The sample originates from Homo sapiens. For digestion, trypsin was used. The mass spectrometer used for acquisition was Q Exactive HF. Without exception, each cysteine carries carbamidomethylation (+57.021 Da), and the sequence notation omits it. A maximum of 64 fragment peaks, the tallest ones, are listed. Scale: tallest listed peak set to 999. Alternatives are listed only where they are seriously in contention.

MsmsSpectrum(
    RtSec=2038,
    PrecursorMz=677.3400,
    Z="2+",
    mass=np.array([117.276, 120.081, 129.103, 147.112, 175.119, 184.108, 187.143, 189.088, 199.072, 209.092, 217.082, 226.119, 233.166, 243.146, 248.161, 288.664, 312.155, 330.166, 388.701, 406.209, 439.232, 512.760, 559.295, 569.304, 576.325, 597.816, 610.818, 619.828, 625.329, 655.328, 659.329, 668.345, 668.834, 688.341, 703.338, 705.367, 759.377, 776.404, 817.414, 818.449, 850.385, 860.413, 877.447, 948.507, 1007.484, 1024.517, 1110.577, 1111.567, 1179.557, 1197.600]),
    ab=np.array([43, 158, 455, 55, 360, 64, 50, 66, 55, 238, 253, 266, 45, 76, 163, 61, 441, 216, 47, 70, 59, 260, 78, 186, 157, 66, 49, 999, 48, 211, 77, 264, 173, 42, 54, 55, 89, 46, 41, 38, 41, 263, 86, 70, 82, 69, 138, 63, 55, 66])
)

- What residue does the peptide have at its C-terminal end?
  Arginine (R)

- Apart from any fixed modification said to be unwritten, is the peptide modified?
  No.

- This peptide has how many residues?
  12 amino acid residues.

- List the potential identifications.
  1. DTLFTAESGTRR	0.99

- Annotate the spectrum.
  y1 175.119 | y5 576.325 | y6 705.367 | y7 776.404 | y7²⁺ 388.701 | y8 877.447 | y8²⁺ 439.232 | y9 1024.517 | y9²⁺ 512.760 | y10²⁺ 569.304 | y11²⁺ 619.828 | b2 217.082 | b3 330.166 | b11 1179.557 | y5-NH3 559.295 | y6-NH3 688.341 | y7-NH3 759.377 | y8-NH3 860.413 | y9-NH3 1007.484 | y11-H2O²⁺ 610.818 | b2-H2O 199.072 | b3-H2O 312.155 | a2 189.088 | precursor-H2O²⁺ 668.345 | precursor-NH3²⁺ 668.834 | imm. F 120.081

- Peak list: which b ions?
  b2, b3 and b11.